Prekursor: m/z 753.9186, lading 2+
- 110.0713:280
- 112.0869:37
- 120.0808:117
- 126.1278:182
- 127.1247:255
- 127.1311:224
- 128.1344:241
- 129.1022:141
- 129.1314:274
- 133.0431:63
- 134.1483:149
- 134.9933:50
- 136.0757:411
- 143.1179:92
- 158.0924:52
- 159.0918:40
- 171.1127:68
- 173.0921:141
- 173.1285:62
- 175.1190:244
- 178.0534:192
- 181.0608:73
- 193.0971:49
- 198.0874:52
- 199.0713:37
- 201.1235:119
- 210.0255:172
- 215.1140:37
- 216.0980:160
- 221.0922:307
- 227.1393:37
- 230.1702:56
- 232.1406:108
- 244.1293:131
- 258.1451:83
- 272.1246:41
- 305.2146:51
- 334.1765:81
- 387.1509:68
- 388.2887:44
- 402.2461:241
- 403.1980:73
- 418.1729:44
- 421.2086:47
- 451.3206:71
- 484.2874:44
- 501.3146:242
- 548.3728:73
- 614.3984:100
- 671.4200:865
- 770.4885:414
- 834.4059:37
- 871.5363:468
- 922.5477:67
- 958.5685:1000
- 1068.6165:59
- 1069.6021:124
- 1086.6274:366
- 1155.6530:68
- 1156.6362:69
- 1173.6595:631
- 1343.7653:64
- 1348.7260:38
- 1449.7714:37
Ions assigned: y1 (175.12), y2 (232.14), y4 (402.25), y5 (501.31), y6 (614.40), y7 (671.42), y8 (770.49), y9 (871.54), y10 (958.57), y11 (1086.63), y12 (1173.66), y14 (1343.77), b2 (221.09), b3 (334.18), b4 (421.21), y1-NH3 (158.09), y2-NH3 (215.11), y5-NH3 (484.29), y11-H2O (1068.62), y11-NH3 (1069.60), y12-H2O (1155.65), y12-NH3 (1156.64), b4-H2O (403.20), a2 (193.10), GL-CO internal (143.12), GL internal (171.11), LS-CO internal (173.13), SQ-H2O internal (198.09), LS internal (201.12), SQ internal (216.10), GLS internal (258.15), R-NH3 immonium (112.09), Y immonium (136.08)
Likeliest peptide: YGLSQSTVGIVGLGR 99%
Mods: none | Monoisotopic mass: 1505.8202 Da | Explained intensity: 67% | Protein match: Glyoxylate reductase/hydroxypyruvate reductase (Grhpr, Q91Z53) | Residues: 149-163 | Neutral mass: 1505.823 Da | Cleavage: one end was not made by the enzyme | Order not fixed by the main ion series: G12-L13

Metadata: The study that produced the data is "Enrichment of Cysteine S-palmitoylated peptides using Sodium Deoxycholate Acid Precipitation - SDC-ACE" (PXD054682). Species listed for the study: Acyrthosiphon pisum and Mus musculus. Experimental condition: material: tissue membrane protein fraction (pooled TMT mix of six tissues); tmt channels: kidney, heart, brain, liver, brown adipose tissue, white adipose tissue (2 replicates each), tissue mixture; extract: SDC-ACE enriched de-palmitoylated peptides; method: TMTpro labelling, high pH RP fractionation, Orbitrap Exploris 480, HCD; fraction: high pH fraction 02. Digest: trypsin. Fragmentation used: HCD.